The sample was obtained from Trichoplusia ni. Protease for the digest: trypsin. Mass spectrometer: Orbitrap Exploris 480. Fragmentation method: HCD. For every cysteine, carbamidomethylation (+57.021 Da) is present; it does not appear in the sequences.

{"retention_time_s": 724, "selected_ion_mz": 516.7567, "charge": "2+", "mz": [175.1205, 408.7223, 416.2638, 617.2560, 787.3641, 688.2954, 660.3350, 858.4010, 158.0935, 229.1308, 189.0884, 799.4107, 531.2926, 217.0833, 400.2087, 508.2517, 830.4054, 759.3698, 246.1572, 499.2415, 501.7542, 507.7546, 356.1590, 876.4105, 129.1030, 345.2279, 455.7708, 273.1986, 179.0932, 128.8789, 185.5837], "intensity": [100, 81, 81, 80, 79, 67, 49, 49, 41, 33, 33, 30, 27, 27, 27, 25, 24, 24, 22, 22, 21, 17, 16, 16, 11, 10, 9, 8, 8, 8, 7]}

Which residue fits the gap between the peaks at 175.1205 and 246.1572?
The gap is 71.0367, which matches alanine (A), residue mass 71.0371.

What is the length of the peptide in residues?
9 residues.

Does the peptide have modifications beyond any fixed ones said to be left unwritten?
Nope.

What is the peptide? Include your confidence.
SEREDAVAR
Confidence in the match: high, 99%

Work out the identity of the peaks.
158.0935,y(1)-NH3
175.1205,y(1)
189.0884,a(2)
217.0833,b(2)
229.1308,y(2)-NH3
246.1572,y(2)
345.2279,y(3)
356.1590,b(3)-NH3
400.2087,y(7)-NH3++
408.7223,y(7)++
416.2638,y(4)
507.7546,prec-H2O++
508.2517,prec-NH3++
531.2926,y(5)
617.2560,b(5)
660.3350,y(6)
688.2954,b(6)
759.3698,a(7)
787.3641,b(7)
799.4107,y(7)-NH3
830.4054,a(8)
858.4010,b(8)

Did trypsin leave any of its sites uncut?
Missed sites: 1, after R3.

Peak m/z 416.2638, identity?
At m/z 416.2638: y(4), corresponding to the last 4 residues (AVAR), charge 1+.